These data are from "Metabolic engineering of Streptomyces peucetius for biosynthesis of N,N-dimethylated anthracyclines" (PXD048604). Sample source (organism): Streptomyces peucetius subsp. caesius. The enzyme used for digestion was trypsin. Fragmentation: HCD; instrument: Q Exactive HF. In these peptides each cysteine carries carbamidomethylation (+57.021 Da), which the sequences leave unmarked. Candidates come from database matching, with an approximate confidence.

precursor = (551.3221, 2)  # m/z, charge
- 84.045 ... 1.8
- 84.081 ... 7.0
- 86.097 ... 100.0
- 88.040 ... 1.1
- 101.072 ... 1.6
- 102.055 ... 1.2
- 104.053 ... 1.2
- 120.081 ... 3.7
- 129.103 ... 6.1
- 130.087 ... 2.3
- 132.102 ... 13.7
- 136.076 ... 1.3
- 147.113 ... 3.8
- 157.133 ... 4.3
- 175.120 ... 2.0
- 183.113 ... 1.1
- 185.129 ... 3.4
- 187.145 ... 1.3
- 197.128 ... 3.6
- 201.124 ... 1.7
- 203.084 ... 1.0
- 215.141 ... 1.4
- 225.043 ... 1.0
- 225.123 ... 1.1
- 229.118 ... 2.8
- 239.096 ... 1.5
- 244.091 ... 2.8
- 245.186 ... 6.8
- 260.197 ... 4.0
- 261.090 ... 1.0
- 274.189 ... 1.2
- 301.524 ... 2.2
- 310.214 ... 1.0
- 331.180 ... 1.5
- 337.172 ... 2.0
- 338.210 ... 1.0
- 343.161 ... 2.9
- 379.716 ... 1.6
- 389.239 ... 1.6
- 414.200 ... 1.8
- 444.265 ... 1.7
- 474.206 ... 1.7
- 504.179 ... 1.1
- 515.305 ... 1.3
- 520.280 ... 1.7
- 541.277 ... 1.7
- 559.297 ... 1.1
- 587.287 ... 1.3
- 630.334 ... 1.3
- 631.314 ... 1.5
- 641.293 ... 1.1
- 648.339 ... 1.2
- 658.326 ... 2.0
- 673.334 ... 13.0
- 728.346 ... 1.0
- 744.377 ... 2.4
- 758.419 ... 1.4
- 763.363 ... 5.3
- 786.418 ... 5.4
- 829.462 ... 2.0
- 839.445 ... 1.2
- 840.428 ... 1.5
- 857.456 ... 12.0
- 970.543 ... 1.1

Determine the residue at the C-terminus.
Residue: leucine or isoleucine (L/I).

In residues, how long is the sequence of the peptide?
Length: 10 residues.

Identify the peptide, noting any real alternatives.
KAMLNDIAIL [99%]

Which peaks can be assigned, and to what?
* 84.081 = imm(K-NH3)
* 86.097 = imm(L/I)
* 88.040 = imm(D)
* 104.053 = imm(M)
* 132.102 = y1
* 157.133 = int. IA-CO
* 183.113 = b2-NH3
* 185.129 = int. IA
* 201.124 = int. DI-CO
* 203.084 = int. AM
* 229.118 = int. DI
* 245.186 = y2
* 331.180 = b3
* 337.172 = b6++
* 343.161 = int. LND
* 414.200 = int. NDIA
* 444.265 = b4
* 474.206 = int. MLND
* 541.277 = b5-NH3
* 673.334 = b6
* 758.419 = a7
* 786.418 = b7
* 829.462 = a8
* 839.445 = b8-H2O
* 840.428 = b8-NH3
* 857.456 = b8
* 970.543 = b9

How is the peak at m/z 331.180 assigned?
The m/z 331.180 peak is b3, meaning the first 3 residues (KAM), charge 1+.

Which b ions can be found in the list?
b3, b4, b6, b7, b8 and b9.